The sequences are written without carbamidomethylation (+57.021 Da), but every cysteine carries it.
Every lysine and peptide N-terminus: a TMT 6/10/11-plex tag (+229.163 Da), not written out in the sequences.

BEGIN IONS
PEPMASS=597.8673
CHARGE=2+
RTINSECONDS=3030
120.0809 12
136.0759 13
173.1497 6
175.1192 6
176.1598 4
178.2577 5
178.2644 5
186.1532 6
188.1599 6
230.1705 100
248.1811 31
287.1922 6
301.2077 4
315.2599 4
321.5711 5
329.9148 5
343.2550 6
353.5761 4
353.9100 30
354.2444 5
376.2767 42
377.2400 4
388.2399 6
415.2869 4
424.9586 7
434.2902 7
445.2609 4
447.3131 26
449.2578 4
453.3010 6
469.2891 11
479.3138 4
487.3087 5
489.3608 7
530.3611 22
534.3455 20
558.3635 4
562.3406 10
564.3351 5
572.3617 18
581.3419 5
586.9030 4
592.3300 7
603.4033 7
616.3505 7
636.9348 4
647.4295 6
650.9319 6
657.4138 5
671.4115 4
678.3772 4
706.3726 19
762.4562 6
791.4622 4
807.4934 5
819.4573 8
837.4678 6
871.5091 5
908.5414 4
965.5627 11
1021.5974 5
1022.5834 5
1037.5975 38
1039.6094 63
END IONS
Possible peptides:
* GTGFNLK	high, 99%
PTMs: only the fixed ones | Elemental formula: C49[13C]8H93N11[15N]2O14 | Precursor mass error: +2.2 ppm | Matched intensity: 34% | Bond coverage: 6 of 6 | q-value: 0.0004 | Neutral mass: 1193.720 Da
Fragment ions:
120.0809 Imm-F
230.1705 cleaved tag
287.1922 b1
376.2767 y1
388.2399 b2
445.2609 b3
489.3608 y2
564.3351 a4
592.3300 b4
603.4033 y3
678.3772 a5
706.3726 b5
791.4622 a6
807.4934 y5
819.4573 b6
908.5414 y6

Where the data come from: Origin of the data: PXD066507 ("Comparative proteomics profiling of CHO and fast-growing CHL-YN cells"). Sample source (organism): Cricetulus griseus. Recorded for this sample: tmt channels: CHO-K1-IgG cells, CHL-YN-IgG cells, lung tissue (triplicates); fraction: 24. Digestion enzyme: trypsin. Spectra from Orbitrap Fusion Lumos, fragmentation method HCD.